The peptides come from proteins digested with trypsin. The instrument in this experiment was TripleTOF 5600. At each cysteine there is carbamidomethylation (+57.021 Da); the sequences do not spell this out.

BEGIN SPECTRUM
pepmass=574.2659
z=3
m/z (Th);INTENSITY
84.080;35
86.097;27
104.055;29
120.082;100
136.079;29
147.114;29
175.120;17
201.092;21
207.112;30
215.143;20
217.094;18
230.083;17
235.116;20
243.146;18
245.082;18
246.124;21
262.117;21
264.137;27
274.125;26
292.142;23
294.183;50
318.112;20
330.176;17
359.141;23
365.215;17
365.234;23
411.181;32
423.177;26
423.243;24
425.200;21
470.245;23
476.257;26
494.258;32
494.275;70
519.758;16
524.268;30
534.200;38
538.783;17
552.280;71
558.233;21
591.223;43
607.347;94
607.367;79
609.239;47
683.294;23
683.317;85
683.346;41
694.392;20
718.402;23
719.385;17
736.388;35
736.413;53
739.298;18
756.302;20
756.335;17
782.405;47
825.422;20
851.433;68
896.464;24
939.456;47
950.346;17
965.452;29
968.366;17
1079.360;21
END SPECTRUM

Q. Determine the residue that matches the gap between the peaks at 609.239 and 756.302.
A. The peaks are 147.063 apart, matching phenylalanine (F) with residue mass 147.068.

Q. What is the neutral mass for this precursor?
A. 1719.776 Da, obtained as 3 × (m/z − 1.00728).

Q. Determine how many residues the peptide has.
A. 14 residues in total.

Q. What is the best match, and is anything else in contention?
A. QYMEGFNDELEAFK [secure]

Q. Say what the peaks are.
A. 147.114 y1, 294.183 y2, 365.215 y3, 494.258 y4, 607.347 y5, 736.388 y6, 965.452 y8, 423.177 b3, 609.239 b5, 756.302 b6, 476.257 y4-H2O, 534.200 b4-H2O, 591.223 b5-H2O, 264.137 a2, 318.112 MEG internal, 84.080 K-NH3 immonium, 86.097 L/I immonium, 104.055 M immonium, 120.082 F immonium

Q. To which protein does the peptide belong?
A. Hsp90 co-chaperone Cdc37 (CDC37, Q16543), residues 247 to 260.